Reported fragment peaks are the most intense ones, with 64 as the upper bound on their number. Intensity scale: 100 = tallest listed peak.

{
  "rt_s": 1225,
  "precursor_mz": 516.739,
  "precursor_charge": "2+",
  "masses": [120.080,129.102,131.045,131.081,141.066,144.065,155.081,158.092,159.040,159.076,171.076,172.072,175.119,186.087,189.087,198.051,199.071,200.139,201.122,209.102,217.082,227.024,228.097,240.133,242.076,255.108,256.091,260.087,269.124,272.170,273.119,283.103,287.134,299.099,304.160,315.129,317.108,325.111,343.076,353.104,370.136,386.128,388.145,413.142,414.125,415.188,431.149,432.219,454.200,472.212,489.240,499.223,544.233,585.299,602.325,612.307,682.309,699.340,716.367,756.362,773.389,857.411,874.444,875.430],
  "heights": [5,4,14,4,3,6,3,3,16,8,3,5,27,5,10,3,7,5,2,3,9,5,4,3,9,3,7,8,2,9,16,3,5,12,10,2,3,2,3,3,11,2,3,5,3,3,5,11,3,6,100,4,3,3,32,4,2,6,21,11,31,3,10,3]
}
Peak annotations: 175.119 [y1 +R], 304.160 [y2 +E], 432.219 [y3 +Q], 489.240 [y4 +G], 602.325 [y5 +I], 716.367 [y6 +N], 773.389 [y7 +G], 874.444 [y8 +T], 159.040 [b1 +[+43.0058]-D], 260.087 [b2 +T], 317.108 [b3 +G], 431.149 [b4 +N], 544.233 [b5 +I], 158.092 [y1-NH3], 287.134 [y2-NH3], 415.188 [y3-NH3], 472.212 [y4-NH3], 585.299 [y5-NH3], 699.340 [y6-NH3], 756.362 [y7-NH3], 857.411 [y8-NH3], 242.076 [b2-H2O], 299.099 [b3-H2O], 413.142 [b4-H2O], 414.125 [b4-NH3], 131.045 [a1], 131.081 [int. TG-CO], 141.066 [int. TG-H2O], 159.076 [int. TG], 172.072 [int. GN], 186.087 [int. GQ], 255.108 [int. TGN-H2O], 273.119 [int. TGN], 315.129 [int. GQE]
Likeliest peptide: [+43.0058]-DTGNIGQER, probability 90%
Mods: carbamylation on the N-terminus; Molecular formula: C39H65N15O18; Share of listed intensity explained: 75%; Cleavages seen: 8 of 8; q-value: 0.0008; From protein: Spectrin beta chain, non-erythrocytic 1 (SPTBN1, Q01082); Position in protein: 1746-1754; Organism: Homo sapiens

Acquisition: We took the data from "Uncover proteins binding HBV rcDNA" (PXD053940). The analysed material came from Homo sapiens. Sample details: strain: HepG2-NTCP-K7; material: cell extract; time: 5 min; extract: streptavidin bead pull-down, urea elution. Protease used: trypsin. Setup: Orbitrap Exploris 480, HCD.